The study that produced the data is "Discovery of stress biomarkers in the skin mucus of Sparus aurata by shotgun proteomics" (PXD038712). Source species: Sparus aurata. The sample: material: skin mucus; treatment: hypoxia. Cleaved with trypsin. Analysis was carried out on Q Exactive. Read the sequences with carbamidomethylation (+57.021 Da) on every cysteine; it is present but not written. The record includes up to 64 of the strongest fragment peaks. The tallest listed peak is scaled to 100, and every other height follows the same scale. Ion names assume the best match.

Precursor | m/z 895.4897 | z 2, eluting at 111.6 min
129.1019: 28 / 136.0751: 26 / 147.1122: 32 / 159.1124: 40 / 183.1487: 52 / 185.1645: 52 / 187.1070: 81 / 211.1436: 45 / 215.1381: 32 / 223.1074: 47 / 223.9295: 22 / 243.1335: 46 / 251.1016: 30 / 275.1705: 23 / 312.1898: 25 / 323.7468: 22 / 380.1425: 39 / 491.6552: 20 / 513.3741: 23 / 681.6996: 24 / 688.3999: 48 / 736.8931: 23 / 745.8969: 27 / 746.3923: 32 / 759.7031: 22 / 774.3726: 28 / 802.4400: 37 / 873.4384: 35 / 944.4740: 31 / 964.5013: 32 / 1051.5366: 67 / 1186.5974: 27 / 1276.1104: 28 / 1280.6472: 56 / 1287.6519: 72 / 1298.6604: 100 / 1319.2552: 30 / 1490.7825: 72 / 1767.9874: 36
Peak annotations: [(147.1122, "y_1 +K"), (275.1705, "y_2 +Q"), (688.3999, "y_6"), (964.5013, "y_8 +FE"), (1051.5366, "y_9 +S"), (1280.6472, "y_11 +TQ"), (1490.7825, "y_13 +PL"), (745.8969, "y_13^2+"), (802.4400, "y_14^2+ +I"), (187.1070, "b_2 +SV"), (129.1019, "y_1-18"), (736.8931, "y_13-18^2+"), (159.1124, "a_2"), (312.1898, "PLT internal"), (746.3923, "y_13^2+ M+1")]
Call: SVIPLTQSFEAQLTQK (99%)
PTMs: none; Formula: C80H132N20O26; Explained intensity: 41%; Backbone bonds with an ion: 8 of 15; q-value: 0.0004; From protein: Apolipoprotein A-IV (LOC115578371, A0A671Z2I7); Location: 199-214; Protein's organism: Sparus aurata; Stretches of unproven order: S1-V2, P4-L5, T6-Q7, F9-E10, A11-T14
Probable second peptide in the scan: LEYVTELAVQADDGLR (2+, m/z 896.46): b_2 243.1335, y_7 774.3726, y_8 873.4384, y_9 944.4740, y_11 1186.5974, y_12 1287.6519